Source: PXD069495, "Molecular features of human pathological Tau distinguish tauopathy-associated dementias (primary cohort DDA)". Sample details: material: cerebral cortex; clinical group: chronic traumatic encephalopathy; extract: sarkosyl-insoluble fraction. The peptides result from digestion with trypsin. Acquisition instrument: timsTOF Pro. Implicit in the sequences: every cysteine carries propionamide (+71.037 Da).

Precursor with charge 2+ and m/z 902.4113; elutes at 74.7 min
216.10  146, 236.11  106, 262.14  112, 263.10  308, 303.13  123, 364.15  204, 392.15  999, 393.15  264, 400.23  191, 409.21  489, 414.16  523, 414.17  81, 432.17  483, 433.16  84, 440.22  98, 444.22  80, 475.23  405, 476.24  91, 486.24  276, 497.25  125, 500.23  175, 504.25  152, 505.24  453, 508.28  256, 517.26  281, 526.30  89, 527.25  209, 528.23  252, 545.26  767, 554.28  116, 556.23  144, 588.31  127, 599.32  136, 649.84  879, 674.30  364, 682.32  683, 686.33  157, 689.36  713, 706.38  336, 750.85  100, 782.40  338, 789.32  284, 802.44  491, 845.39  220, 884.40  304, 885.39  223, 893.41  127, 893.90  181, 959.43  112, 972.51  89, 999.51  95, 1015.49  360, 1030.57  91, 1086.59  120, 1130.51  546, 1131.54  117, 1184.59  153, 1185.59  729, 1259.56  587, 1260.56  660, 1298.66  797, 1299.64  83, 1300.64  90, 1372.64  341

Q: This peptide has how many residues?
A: Residues: 15.

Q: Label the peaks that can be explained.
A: 262.14 [y2 +N[Deamidated]K] | 409.21 [y3 +F] | 508.28 [y4 +V] | 682.32 [y5 +C] | 845.39 [y6 +Y] | 1015.49 [y8 +LG] | 1130.51 [y9 +D] | 1259.56 [y10 +E] | 1372.64 [y11 +L] | 750.85 [y12^2 +Q] | 432.17 [b4] | 545.26 [b5 +L] | 674.30 [b6 +E] | 789.32 [b7 +D] | 959.43 [b9 +LG] | 414.16 [b4-H2O] | 527.25 [b5-H2O] | 528.23 [b5-NH3] | 884.40 [b8-H2O] | 885.39 [b8-NH3] | 517.26 [a5] | 893.41 [precursor-H2O^2] | 893.90 [precursor-NH3^2] | 263.10 [internal FN[Deamidated]] | 1260.56 [y10 13C]

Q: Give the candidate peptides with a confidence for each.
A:
  TDSQLEDLGYCVFN[Deamidated]K (0.98)

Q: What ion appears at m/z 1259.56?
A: Ion: y10. m/z: 1259.56. Corresponds to the last 10 residues (EDLGYCVFNK), charge 1+.

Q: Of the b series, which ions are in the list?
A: b4, b5, b6, b7 and b9.

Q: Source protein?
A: Microtubule-associated protein 2 (MAP2, P11137), residues 860 to 874.